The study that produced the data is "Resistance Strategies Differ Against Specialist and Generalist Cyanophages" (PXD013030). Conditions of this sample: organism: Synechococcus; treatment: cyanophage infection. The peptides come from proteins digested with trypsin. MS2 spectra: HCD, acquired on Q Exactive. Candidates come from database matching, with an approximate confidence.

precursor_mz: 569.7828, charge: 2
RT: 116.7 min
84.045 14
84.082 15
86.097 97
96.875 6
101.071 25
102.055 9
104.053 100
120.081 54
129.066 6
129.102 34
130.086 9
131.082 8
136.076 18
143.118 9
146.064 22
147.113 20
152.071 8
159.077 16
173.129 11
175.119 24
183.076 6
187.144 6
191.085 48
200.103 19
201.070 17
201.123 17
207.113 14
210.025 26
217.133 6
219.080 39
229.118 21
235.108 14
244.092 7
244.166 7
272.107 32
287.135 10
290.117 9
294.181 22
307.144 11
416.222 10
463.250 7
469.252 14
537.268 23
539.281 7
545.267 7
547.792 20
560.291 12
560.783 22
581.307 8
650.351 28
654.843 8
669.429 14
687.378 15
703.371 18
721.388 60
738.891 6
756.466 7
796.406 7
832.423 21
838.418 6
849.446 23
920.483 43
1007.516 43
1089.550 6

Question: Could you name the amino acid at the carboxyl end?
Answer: K, that is, lysine.

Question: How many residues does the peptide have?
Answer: Its length is 10 residues.

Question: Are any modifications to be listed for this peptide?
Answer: No, nothing to report.

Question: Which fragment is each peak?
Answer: 147.113 y1+, 294.181 y2+, 537.268 y4+, 650.351 y5+, 721.388 y6+, 849.446 y7+, 920.483 y8+, 1007.516 y9+, 219.080 b2+, 290.117 b3+, 129.102 y1-H2O+, 130.086 y1-NH3+, 703.371 y6-H2O+, 832.423 y7-NH3+, 416.222 y7-H2O++, 201.070 b2-H2O+, 272.107 b3-H2O+, 191.085 a2+, 131.082 internal SA-CO, 159.077 internal SA, 200.103 internal AQ, 244.092 internal NE, 287.135 internal SAQ, 84.045 imm(E-H2O), 84.082 imm(K-NH3), 86.097 imm(L/I), 101.071 imm(Q), 102.055 imm(E), 104.053 imm(M), 120.081 imm(F)

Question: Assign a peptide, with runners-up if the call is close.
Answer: MSAQALNEFK
Reliability: 99%